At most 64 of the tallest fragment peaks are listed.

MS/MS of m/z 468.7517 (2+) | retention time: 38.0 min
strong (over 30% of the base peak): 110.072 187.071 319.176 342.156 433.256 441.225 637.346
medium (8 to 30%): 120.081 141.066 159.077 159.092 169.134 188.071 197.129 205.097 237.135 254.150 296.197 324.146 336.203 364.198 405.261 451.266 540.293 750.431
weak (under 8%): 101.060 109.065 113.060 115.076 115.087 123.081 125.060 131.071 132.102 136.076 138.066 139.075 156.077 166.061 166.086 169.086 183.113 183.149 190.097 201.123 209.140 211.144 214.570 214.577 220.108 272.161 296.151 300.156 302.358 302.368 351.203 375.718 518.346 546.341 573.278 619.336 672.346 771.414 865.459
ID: ADLPVVHW
Estimated confidence: 99%
Chemical formula: C45H65N11O11; Calculated mass: 935.4865 Da; Mass error: +2.5 ppm; Intensity explained: 72%; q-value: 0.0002
Annotated peaks: [(110.072, "imm. H"), (159.077, "a2"), (159.092, "imm. W"), (169.134, "internal PV-CO"), (183.149, "internal LP-CO"), (187.071, "b2"), (197.129, "internal PV"), (205.097, "y1"), (209.140, "internal VH-CO"), (211.144, "internal LP"), (237.135, "internal VH"), (272.161, "a3"), (296.197, "internal PVV"), (300.156, "b3"), (319.176, "y5^2"), (324.146, "y2-H2O"), (336.203, "internal VVH"), (342.156, "y2"), (375.718, "y6^2"), (433.256, "internal PVVH"), (441.225, "y3"), (540.293, "y4"), (637.346, "y5"), (750.431, "y6"), (865.459, "y7")]

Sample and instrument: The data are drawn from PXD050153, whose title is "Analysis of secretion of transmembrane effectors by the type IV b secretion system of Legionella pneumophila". The sample derives from Legionella pneumophila. The proteins were cleaved with trypsin. The measurements used Q Exactive as the mass spectrometer and HCD for fragmentation.